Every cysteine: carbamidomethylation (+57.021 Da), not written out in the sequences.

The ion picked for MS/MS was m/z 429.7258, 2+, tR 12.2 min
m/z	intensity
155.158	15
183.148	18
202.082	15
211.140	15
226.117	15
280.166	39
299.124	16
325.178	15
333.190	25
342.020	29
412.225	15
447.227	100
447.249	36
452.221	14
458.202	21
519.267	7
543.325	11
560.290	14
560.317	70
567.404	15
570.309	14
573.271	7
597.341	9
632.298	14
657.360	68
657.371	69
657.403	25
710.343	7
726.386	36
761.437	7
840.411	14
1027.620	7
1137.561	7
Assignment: GGSPLNTGR
Conf.: 0.99
PTMs: none; Theoretical neutral mass: 857.4355 Da; Mass error: +1.8 ppm; Bonds covered: 4 of 8; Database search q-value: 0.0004; Protein's organism: Mus musculus; Stretches of unproven order: G1-S3, T7-R9
Interpreted peaks: 202.08 b3 | 333.19 y3 | 412.23 b5 | 447.23 y4 | 560.32 y5 | 657.37 y6 | 726.39 y7-H2O

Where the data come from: Material from Mus musculus was analysed. Sample conditions: strain: C57BL/6J; material: periodontal ligament, mesial side (compression); treatment: orthodontic tooth movement (Ni-Ti coil spring, 25 gf); time: 14 days. Proteins were digested with trypsin. Analysis was carried out on TripleTOF 5600.